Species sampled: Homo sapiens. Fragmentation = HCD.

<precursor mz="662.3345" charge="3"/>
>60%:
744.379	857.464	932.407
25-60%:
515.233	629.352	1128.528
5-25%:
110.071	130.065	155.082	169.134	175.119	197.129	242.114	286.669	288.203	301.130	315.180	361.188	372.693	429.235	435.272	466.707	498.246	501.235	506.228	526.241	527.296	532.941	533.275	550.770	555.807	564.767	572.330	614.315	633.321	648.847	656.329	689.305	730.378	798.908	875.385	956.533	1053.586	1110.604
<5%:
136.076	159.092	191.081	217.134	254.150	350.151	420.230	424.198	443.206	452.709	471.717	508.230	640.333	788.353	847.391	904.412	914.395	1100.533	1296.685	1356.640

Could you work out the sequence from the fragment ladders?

Precursor m/z = 662.3345, charge = 3+, neutral mass = 1983.982 Da.

For the y series, read from the C-terminus and start from water plus a proton (19.018):
y1 175.119: +156.101 = R
y2 288.203: +113.084 = L/I
y3 435.272: +147.069 = F
y4 572.330: +137.058 = H
y5 629.352: +57.022 = G
y6 744.379: +115.027 = D
y7 857.464: +113.085 = L/I
y8 956.533: +99.069 = V
y9 1053.586: +97.053 = P
y10 1110.604: +57.018 = G
y11 1296.685: +186.081 = W
Step from the last y ion to MH+: 688.30 = residues left unassigned

Reading from the N-terminal end, the b series starts at a proton (1.007):
b(n) 242.114: +241.107 = residues left unassigned
b(n) 526.241: +284.127 = a gap, perhaps F + H
b(n) 689.305: +163.064 = Y
b(n) 875.385: +186.080 = W
b(n) 932.407: +57.022 = G
b(n) 1128.528: +196.121 = a gap, perhaps P + V
b(n) 1356.640: +228.112 = a gap, perhaps D + L/I, or E + V, or M + P

Reading, N- to C-terminus: [241.107][284.127]YWGPVLDGHFLR (unresolved stretches are given as masses). L = Leu or Ile.

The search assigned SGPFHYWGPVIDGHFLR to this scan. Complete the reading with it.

SGP accounts for the 241.107 gap (calc. 241.106).
FH accounts for the 284.127 gap (calc. 284.127).
Calculated mass 1983.974 Da; observed 1983.982 Da.

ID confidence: 0.99
Ions assigned:
110.071  H immonium
136.076  Y immonium
155.082  internal GP
159.092  W immonium
169.134  internal PV-28
175.119  y1
197.129  internal PV
242.114  b3
254.150  internal GPV
286.669  y4^2
288.203  y2
301.130  internal HY
315.180  y5^2
350.151  internal YW
372.693  y6^2
420.230  y7-18^2
429.235  y7^2
435.272  y3
466.707  b8^2
498.246  a5
506.228  b9-18^2
508.230  b5-18
515.233  b9^2
526.241  b5
527.296  y9^2
555.807  y10^2
564.767  b10^2
572.330  y4
614.315  y15^3
629.352  y5
633.321  y16^3
640.333  y11-17^2
648.847  y11^2
656.329  prec-18^3
689.305  b6
730.378  y12^2
744.379  y6
788.353  internal PFHYWG
798.908  y13^2
847.391  a7
857.464  y7
875.385  b7
904.412  a8
914.395  b8-18
932.407  b8
956.533  y8
1053.586  y9
1100.533  a10
1110.604  y10
1128.528  b10
1296.685  y11
1356.640  b12